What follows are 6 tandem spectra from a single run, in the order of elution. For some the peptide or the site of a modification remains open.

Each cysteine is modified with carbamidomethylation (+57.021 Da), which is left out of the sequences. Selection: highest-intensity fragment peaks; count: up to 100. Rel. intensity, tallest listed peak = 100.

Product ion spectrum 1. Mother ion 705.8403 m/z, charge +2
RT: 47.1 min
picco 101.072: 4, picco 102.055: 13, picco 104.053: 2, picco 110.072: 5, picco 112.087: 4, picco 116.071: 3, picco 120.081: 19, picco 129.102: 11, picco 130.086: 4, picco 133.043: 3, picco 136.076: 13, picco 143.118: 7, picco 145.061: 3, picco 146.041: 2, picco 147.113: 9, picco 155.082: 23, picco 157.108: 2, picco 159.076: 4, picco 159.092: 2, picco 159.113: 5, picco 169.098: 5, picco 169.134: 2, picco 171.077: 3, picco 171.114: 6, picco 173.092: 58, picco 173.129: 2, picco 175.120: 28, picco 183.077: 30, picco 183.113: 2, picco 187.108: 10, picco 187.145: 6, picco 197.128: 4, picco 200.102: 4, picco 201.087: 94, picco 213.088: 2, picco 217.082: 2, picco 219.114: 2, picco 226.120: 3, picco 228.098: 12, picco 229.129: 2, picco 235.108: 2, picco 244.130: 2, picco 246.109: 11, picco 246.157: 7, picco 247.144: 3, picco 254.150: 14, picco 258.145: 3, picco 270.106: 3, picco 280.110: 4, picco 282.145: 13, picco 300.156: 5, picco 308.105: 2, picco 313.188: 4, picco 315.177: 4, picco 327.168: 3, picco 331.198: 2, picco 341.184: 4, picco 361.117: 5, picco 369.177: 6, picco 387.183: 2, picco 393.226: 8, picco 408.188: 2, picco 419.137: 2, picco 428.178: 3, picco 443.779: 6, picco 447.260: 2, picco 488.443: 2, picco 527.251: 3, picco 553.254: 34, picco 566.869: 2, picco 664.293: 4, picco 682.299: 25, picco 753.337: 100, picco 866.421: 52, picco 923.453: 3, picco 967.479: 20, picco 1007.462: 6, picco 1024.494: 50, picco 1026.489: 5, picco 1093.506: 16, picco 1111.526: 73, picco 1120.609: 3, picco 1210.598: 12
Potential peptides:
1. EAVSGTIAECFAR | high, 99%
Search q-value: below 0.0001
Observed mass: 1409.666 Da
Residues whose order the peaks leave open: E1-A2
Ion assignments: y1+ at 175.120, y2+ at 246.157, y3+ at 393.226, y4+ at 553.254, y5+ at 682.299, y6+ at 753.337, y7+ at 866.421, y8+ at 967.479, y9+ at 1024.494, y10+ at 1111.526, y11+ at 1210.598, b2+ at 201.087, b3+ at 300.156, y1-H2O+ at 157.108, y2-NH3+ at 229.129, y5-H2O+ at 664.293, y9-NH3+ at 1007.462, y10-H2O+ at 1093.506, b2-H2O+ at 183.077, b3-H2O+ at 282.145, b4-H2O+ at 369.177, b6-H2O+ at 527.251, a1+ at 102.055, a2+ at 173.092, AV-CO internal at 143.118, SG internal at 145.061, GT internal at 159.076, VS-CO internal at 159.113, VS-H2O internal at 169.098, AV internal at 171.114, VS internal at 187.108, FA internal at 219.114, VSG-H2O internal at 226.120, SGT-H2O internal at 228.098, VSG internal at 244.130, SGT internal at 246.109, AVS internal at 258.145, CF-CO internal at 280.110, CF internal at 308.105, AEC internal at 361.117, imm(R-NH3) at 112.087, imm(F) at 120.081, imm(C(cam)) at 133.043

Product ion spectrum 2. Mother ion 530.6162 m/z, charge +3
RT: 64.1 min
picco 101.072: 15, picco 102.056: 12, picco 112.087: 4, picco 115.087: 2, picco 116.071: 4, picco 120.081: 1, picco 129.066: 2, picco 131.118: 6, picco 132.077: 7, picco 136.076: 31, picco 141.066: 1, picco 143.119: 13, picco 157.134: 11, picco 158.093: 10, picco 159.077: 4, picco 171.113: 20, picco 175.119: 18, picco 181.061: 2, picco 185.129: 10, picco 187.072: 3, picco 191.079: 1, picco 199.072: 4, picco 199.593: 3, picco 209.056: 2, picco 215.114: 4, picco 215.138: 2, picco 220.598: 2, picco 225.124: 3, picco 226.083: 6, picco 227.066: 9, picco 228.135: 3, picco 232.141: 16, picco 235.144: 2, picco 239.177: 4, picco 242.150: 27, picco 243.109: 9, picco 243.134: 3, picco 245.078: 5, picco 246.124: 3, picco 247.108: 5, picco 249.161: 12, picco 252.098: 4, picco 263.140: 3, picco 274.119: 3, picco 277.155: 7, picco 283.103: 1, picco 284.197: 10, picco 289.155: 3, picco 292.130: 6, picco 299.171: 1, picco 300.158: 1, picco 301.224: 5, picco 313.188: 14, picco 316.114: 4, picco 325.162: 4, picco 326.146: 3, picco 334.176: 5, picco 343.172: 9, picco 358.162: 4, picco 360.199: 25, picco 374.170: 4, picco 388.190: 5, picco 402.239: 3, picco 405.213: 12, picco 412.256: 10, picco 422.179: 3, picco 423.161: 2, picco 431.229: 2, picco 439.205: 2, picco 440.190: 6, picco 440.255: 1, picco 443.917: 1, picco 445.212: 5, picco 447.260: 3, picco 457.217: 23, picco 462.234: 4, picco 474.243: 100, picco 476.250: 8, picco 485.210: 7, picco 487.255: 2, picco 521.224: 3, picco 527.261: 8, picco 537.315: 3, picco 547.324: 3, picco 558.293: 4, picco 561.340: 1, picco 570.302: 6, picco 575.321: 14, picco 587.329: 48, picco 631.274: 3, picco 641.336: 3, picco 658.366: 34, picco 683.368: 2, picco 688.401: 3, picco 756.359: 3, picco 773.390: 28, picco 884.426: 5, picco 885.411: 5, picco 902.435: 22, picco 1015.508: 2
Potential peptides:
1. VALQYIEDALNQGR | high, 99%
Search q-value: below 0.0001
Observed mass: 1588.827 Da
Residues whose order the peaks leave open: V1-A2
Ion assignments: y1+ at 175.119, y2+ at 232.141, y3+ at 360.199, y4+ at 474.243, y5+ at 587.329, y6+ at 658.366, y7+ at 773.390, y8+ at 902.435, b2+ at 171.113, b3+ at 284.197, b4+ at 412.256, b5+ at 575.321, b6+ at 688.401, y1-NH3+ at 158.093, y2-NH3+ at 215.114, y3-NH3+ at 343.172, y4-NH3+ at 457.217, y5-NH3+ at 570.302, y6-NH3+ at 641.336, y7-NH3+ at 756.359, y8-H2O+ at 884.426, y8-NH3+ at 885.411, b5-NH3+ at 558.293, a2+ at 143.119, a5+ at 547.324, AL-CO internal at 157.134, DA-CO internal at 159.077, AL internal at 185.129, DA internal at 187.072, IE-CO internal at 215.138, IE-H2O internal at 225.124, ED-H2O internal at 227.066, LN internal at 228.135, LQ internal at 242.150, NQ internal at 243.109, IE internal at 243.134, ED internal at 245.078, YI-CO internal at 249.161, YI internal at 277.155, QY internal at 292.130, ALN internal at 299.171, DAL internal at 300.158, ALQ internal at 313.188, EDA internal at 316.114, IED internal at 358.162, LQY internal at 405.213, ALQY internal at 476.250, YIED internal at 521.224, imm(Q) at 101.072, imm(E) at 102.056, imm(R-NH3) at 112.087, imm(Y) at 136.076

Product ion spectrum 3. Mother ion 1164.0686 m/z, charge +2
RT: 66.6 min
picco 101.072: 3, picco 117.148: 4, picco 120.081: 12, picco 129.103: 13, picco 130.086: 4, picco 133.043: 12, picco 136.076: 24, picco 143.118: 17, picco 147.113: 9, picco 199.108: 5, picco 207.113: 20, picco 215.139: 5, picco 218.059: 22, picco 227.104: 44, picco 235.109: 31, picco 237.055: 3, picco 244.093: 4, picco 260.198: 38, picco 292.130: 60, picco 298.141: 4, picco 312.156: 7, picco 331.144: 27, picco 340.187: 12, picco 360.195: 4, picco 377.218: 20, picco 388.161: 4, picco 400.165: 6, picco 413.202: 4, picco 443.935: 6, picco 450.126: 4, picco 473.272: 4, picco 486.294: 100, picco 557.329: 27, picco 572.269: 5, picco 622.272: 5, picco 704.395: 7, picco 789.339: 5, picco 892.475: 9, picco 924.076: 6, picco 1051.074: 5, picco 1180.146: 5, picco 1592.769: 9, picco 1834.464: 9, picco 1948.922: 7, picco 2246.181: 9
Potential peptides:
1. YAGICGISQNELESTFAPEIK | high, 99%
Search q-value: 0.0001
Observed mass: 2326.123 Da
Residues whose order the peaks leave open: Y1-A2, I4-G6, S8-E13, S14-T15, P18-E19
Ion assignments: y1+ at 147.113, y2+ at 260.198, y4+ at 486.294, y5+ at 557.329, y6+ at 704.395, y8+ at 892.475, y14+ at 1592.769, b2+ at 235.109, b3+ at 292.130, b6+ at 622.272, y1-H2O+ at 129.103, y1-NH3+ at 130.086, a2+ at 207.113, PE-CO internal at 199.108, CG internal at 218.059, PE internal at 227.104, NE internal at 244.093, APE internal at 298.141, GIC internal at 331.144, PEI internal at 340.187, imm(Q) at 101.072, imm(F) at 120.081, imm(C(cam)) at 133.043, imm(Y) at 136.076

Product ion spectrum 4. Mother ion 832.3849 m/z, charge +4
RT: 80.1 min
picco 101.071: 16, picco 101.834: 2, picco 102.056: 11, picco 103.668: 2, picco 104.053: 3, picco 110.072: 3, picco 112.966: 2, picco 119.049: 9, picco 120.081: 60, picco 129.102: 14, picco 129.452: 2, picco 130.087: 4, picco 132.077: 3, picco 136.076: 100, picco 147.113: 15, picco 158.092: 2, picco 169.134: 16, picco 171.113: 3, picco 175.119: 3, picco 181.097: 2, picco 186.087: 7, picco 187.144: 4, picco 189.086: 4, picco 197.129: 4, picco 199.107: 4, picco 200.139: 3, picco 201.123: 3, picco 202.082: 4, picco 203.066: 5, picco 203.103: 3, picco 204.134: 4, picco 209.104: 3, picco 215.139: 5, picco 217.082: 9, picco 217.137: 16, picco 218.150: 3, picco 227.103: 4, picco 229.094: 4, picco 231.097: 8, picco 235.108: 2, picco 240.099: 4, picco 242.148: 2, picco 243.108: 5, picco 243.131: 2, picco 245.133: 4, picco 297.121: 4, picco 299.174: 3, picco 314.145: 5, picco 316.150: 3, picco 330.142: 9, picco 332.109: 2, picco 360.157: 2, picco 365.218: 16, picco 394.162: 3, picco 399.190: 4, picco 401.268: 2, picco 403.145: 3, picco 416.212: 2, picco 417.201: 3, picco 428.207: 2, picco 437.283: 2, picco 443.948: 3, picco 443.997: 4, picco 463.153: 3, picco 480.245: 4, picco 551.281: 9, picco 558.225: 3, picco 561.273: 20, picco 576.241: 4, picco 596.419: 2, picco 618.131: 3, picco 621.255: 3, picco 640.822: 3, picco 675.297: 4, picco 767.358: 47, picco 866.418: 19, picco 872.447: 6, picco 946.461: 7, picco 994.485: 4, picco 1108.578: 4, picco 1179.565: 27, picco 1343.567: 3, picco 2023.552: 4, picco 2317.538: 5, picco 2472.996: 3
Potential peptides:
1. IMDSEVNNYFTEYVSNQLGQQVSEADFAK | fairly high, 90%
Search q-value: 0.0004
Observed mass: 3325.510 Da
Residues whose order the peaks leave open: I1-M2, S4-E5, N7-L18, G19-Q20, S23-E24
Ion assignments: y1+ at 147.113, y2+ at 218.150, y3+ at 365.218, y4+ at 480.245, y5+ at 551.281, y7+ at 767.358, y8+ at 866.418, y9+ at 994.485, y11+ at 1179.565, b2+ at 245.133, b3+ at 360.157, b5+ at 576.241, b6+ at 675.297, y1-H2O+ at 129.102, y1-NH3+ at 130.087, y2-H2O+ at 200.139, y2-NH3+ at 201.123, b5-H2O+ at 558.225, a2+ at 217.137, GQ-CO internal at 158.092, LG internal at 171.113, GQ internal at 186.087, SE-CO internal at 189.086, SN internal at 202.082, DS internal at 203.066, TE-CO internal at 203.103, SE internal at 217.082, NN internal at 229.094, TE internal at 231.097, QL internal at 242.148, NQ internal at 243.108, QLG internal at 299.174, GQQ internal at 314.145, SEV internal at 316.150, SNQ internal at 330.142, DSE internal at 332.109, TEY internal at 394.162, SEAD internal at 403.145, MDSE internal at 463.153, imm(Q) at 101.071, imm(E) at 102.056, imm(M) at 104.053, imm(F) at 120.081, imm(Y) at 136.076

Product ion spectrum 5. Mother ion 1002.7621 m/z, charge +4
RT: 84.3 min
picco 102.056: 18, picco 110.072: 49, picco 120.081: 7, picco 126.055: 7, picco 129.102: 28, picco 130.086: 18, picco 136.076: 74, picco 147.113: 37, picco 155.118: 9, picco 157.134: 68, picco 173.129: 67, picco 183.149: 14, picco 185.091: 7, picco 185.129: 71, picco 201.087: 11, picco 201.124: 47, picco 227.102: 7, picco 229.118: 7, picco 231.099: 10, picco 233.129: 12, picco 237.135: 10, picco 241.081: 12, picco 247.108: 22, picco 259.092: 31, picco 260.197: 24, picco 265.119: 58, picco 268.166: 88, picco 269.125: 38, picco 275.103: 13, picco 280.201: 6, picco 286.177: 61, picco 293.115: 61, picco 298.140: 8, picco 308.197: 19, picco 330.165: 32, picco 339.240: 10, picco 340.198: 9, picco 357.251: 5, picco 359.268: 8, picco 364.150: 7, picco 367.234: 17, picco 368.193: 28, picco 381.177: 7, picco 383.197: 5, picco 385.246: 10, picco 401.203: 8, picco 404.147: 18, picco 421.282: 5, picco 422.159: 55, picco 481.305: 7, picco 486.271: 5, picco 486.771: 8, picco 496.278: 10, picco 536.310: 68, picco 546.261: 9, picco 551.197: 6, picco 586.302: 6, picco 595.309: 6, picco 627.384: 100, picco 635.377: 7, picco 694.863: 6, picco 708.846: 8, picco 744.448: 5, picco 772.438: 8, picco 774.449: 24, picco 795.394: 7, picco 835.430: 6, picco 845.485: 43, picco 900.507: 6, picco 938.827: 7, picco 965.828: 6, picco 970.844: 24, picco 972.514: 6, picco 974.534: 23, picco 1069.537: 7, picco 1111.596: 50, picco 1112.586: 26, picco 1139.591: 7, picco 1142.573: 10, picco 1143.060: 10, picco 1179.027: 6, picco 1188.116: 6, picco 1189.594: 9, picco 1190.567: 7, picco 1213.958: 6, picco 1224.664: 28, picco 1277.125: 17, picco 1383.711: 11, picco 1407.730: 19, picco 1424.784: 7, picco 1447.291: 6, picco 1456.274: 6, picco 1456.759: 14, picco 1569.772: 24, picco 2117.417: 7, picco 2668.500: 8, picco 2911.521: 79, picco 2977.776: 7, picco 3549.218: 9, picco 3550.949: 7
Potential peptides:
1. AITVEYEEYPPILDVHQAMSPEATVLHEAFPGNVLK | fairly high, 90%
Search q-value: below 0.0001
Observed mass: 4007.019 Da
Residues whose order the peaks leave open: A1-I2, E5-Y9, P10-D14, V15-A23, T24-V25, P31-N33
Ion assignments: y1+ at 147.113, y2+ at 260.197, y3+ at 359.268, y6+ at 627.384, y7+ at 774.449, y8+ at 845.485, y9+ at 974.534, y10+ at 1111.596, y11+ at 1224.664, y13+ at 1424.784, y22++ at 1188.116, y27+++ at 970.844, b2+ at 185.129, b3+ at 286.177, b4+ at 385.246, y1-H2O+ at 129.102, y1-NH3+ at 130.086, b3-H2O+ at 268.166, b4-H2O+ at 367.234, b5-H2O+ at 496.278, a2+ at 157.134, a4+ at 357.251, TV-CO internal at 173.129, SP internal at 185.091, EA internal at 201.087, TV internal at 201.124, PE internal at 227.102, VE internal at 229.118, EE-CO internal at 231.099, VH internal at 237.135, EE-H2O internal at 241.081, EE internal at 259.092, EY-CO internal at 265.119, PGN internal at 269.125, EY-H2O internal at 275.103, EY internal at 293.115, PEA internal at 298.140, PPI internal at 308.197, TVE internal at 330.165, PGNV internal at 368.193, EATV internal at 401.203, EYE-H2O internal at 404.147, PPIL internal at 421.282, EYE internal at 422.159, PPILD internal at 536.310, EYEE internal at 551.197, PPILDV internal at 635.377, imm(E) at 102.056, imm(H) at 110.072, imm(F) at 120.081, imm(Y) at 136.076

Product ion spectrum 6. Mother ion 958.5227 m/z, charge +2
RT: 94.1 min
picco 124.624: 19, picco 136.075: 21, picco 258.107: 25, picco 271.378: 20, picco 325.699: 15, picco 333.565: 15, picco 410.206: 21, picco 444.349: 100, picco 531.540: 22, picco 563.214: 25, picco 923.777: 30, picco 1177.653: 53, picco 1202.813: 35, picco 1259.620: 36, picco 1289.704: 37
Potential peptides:
1. EQVAQAIAEFLMTPIVR | low, 60%
Observed mass: 1915.031 Da
Ion assignments: y11+ at 1289.704, b2+ at 258.107, b4-H2O+ at 410.206

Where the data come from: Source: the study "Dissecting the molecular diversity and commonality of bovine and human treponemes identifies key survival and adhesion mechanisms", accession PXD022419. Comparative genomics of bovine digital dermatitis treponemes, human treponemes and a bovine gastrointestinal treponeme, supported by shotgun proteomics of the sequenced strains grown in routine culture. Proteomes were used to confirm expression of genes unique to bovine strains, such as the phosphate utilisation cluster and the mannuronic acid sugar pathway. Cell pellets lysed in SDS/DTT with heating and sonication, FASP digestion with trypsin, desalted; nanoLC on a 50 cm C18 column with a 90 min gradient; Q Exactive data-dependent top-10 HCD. Sample conditions: material: cell pellet. Proteolysis was carried out with trypsin. Data were collected on Q Exactive.